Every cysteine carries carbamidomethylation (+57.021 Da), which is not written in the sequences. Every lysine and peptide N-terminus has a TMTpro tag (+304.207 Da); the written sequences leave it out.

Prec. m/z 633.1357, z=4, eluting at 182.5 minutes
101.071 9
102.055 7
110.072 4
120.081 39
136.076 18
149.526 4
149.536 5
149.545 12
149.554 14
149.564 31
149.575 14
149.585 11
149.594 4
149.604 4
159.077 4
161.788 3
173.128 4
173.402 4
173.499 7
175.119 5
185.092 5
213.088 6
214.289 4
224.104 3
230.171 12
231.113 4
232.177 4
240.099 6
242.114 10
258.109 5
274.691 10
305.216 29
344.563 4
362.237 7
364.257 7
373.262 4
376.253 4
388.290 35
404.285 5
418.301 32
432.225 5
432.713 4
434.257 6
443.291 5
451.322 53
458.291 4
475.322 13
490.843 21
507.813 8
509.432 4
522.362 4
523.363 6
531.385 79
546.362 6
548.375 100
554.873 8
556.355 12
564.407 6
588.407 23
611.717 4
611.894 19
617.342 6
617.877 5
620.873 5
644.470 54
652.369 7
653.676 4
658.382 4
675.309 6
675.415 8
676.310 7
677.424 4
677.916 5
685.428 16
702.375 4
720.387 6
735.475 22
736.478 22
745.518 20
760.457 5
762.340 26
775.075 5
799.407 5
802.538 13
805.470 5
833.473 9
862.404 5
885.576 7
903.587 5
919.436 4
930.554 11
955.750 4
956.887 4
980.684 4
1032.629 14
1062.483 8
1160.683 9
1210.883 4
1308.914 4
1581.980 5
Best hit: LLITGTEQFNQKPK
Match confidence: firm, 99%
Mods: only the fixed ones; Mass error: -0.4 ppm; Bond coverage: 13 of 13; Protein match: Golgi-specific brefeldin A-resistance guanine nucleotide exchange factor 1 (Gbf1, Q6DFZ1); Location: 702-715; Neutral mass: 2528.514 Da; Stretches of unproven order: none
Peak annotations: 101.071 imm. Q | 102.055 imm. E | 120.081 imm. F | 159.077 int TG | 240.099 int EQ-H2O | 258.109 int EQ | 274.691 y2^2+ | 305.216 cleaved tag | 418.301 b1 | 451.322 y1 | 490.843 y3^2+ | 531.385 b2 | 546.362 y4-NH3^2+ | 548.375 y2 | 554.873 y4^2+ | 611.894 y5^2+ | 644.470 b3 | 675.415 int NQK | 685.428 y6^2+ | 745.518 b4 | 802.538 b5 | 805.470 y8-NH3^2+ | 885.576 b6-H2O | 903.587 b6 | 980.684 y3 | 1032.629 b7 | 1160.683 b8

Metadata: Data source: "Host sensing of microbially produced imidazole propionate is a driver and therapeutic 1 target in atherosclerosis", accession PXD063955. The specimen is from Mus musculus. Cleavage enzyme: trypsin. The spectra come from Orbitrap Fusion, and fragmentation was by HCD.